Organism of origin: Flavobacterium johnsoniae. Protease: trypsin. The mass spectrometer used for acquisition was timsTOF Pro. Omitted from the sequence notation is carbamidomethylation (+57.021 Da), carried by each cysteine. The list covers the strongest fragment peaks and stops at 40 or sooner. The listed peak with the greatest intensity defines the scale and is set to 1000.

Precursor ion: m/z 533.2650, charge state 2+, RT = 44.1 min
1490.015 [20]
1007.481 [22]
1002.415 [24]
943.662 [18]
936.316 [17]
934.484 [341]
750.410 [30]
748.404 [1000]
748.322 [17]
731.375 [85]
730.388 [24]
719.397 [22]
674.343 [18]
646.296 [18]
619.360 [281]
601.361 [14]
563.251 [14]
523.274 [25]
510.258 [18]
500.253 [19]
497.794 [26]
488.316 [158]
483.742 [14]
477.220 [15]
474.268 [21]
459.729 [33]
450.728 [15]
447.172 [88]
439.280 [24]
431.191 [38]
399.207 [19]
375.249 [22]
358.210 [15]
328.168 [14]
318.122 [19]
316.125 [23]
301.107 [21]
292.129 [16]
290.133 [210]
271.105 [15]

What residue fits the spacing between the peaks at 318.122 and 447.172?
Delta = 129.050; match: glutamate (E) (residue mass 129.043).

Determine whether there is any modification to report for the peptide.
No reportable modification.

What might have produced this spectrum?
MWEMLLSR
Probability: 99%

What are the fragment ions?
290.13 is a2+ | 318.12 is b2+ | 358.21 is y3-NH3+ | 447.17 is b3+ | 488.32 is y4+ | 619.36 is y5+ | 730.39 is y6-H2O+ | 731.38 is y6-NH3+ | 748.40 is y6+ | 934.48 is y7+

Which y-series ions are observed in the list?
y4, y5, y6 and y7.